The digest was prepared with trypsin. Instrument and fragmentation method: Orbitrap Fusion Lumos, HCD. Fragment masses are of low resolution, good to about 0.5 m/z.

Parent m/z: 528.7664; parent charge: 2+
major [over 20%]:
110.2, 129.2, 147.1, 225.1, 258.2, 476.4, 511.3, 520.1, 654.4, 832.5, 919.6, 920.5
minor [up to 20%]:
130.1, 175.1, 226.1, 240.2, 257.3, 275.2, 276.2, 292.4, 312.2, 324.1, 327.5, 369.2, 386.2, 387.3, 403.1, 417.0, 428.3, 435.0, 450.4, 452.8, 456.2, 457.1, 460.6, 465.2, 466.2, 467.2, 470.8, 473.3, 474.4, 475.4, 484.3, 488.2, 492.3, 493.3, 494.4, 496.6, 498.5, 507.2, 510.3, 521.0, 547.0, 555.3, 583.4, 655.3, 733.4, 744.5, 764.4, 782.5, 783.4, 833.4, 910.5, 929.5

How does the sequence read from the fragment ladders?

Neutral mass 1055.518 Da (precursor m/z 528.7664, 2+).

Beginning at water plus a proton (19.018), read the y ions from the C-terminus:
y1 147.1: +128.1 = K/Q
y2 275.2: +128.1 = K/Q
y4 474.4: +199.2 = a mass that would fit A + K/Q
y6 733.4: +259.0 = a mass that would fit C(+57.02) + V, or K/Q + M
y7 832.5: +99.1 = V
y8 919.6: +87.1 = S
MH+ exceeds the last y ion by 136.9, corresponding to H

b series (read from the N-terminus; start 1.007, a proton):
b2 225.1: +224.1 = a mass that would fit H + S
b3 324.1: +99.0 = V
b4 484.3: +160.2 = C(+57.02)
b5 583.4: +99.1 = V
b6 654.4: +71.0 = A
b7 782.5: +128.1 = K/Q
b8 910.5: +128.0 = K/Q
Gap from the last b ion to MH+ - H2O: 128.0 = K/Q

Peptide match HSVC[+57.0215]VAQQK; calc. mass 1055.518 Da. The steps do not tell K from Q, so the letters chosen there are not shown by the ladders.

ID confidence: 99%
What each peak is: 520.1 is precursor-H2O++; 129.2 is y1-H2O; 919.6 is y8; 832.5 is y7; 225.1 is b2; 654.4 is b6; 920.5 is y8 isotope; 258.2 is y2-NH3; 147.1 is y1; 733.4 is y6; 782.5 is b7; 474.4 is y4; 275.2 is y2; 484.3 is b4; 583.4 is b5; 833.4 is y7 isotope; 257.3 is y2-H2O; 417.0 is y7++; 764.4 is b7-H2O; 386.2 is y3-NH3; 655.3 is b6 isotope; 324.1 is b3; 910.5 is b8